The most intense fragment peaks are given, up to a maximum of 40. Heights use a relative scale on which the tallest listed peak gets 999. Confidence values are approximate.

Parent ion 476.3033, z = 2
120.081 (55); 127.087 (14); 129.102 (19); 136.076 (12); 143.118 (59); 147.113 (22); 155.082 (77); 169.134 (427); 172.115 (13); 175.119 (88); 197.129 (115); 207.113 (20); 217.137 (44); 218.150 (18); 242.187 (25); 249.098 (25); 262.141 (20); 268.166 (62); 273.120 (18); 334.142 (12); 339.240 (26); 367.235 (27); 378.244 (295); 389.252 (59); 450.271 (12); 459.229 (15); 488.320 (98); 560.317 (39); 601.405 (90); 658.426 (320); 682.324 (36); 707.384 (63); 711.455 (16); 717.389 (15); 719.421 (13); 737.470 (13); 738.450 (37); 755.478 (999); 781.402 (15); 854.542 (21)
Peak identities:
- int(PG-CO), 127.09
- int(PG), 155.08
- a2, 169.13
- y1, 175.12
- b2, 197.13
- int(PGL), 268.17
- int(VPGL), 367.24
- y7++, 378.24
- y3, 389.25
- y4, 488.32
- y5, 601.41
- y6, 658.43
- y7-H2O, 737.47
- y7-NH3, 738.45
- y7, 755.48
- y8, 854.54
Sequence: PVPGLVTLR
Est. probability: 99%
Mods: none; Molecular formula: C44H78N12O11; Calculated mass: 950.5913 Da; Error: +0.8 ppm; Share of listed intensity explained: 82%; Bonds covered: 7 of 8

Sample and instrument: organism=Mus musculus. The sample: material: liver; extract: carbamyl-lysine peptide immunoenrichment. The peptides result from digestion with trypsin. Acquisition: HCD on Orbitrap Fusion Lumos.